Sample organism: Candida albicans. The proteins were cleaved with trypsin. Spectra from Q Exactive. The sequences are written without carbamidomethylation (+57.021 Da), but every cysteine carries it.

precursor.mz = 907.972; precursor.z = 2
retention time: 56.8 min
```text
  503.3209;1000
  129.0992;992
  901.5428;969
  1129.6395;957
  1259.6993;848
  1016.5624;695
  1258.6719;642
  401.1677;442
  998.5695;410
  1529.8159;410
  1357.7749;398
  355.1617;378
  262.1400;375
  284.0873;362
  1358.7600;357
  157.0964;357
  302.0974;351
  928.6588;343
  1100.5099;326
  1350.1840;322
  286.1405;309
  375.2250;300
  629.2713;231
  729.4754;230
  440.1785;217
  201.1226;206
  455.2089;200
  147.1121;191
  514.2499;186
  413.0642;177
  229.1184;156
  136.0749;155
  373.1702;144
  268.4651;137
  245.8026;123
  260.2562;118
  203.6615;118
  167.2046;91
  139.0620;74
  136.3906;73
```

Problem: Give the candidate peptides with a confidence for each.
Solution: GVEGDVELDGDLIKIDK (99%)

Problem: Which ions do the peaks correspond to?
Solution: 503.3209 [y4] | 901.5428 [y8] | 1129.6395 [y10] | 1016.5624 [y9] | 1258.6719 [y11] | 401.1677 [VEGD internal] | 998.5695 [y9-H2O] | 1529.8159 [y14] | 1357.7749 [y12] | 262.1400 [y2] | 284.0873 [EGD-H2O internal] | 157.0964 [b2] | 302.0974 [EGD internal] | 286.1405 [b3] | 375.2250 [y3] | 729.4754 [y6] | 440.1785 [b5-H2O] | 201.1226 [VE-CO internal] | 147.1121 [y1] | 229.1184 [VE internal]

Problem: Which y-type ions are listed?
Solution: y1, y2, y3, y4, y6, y8, y9, y10, y11, y12 and y14.

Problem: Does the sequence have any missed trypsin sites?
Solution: 1, namely after K14.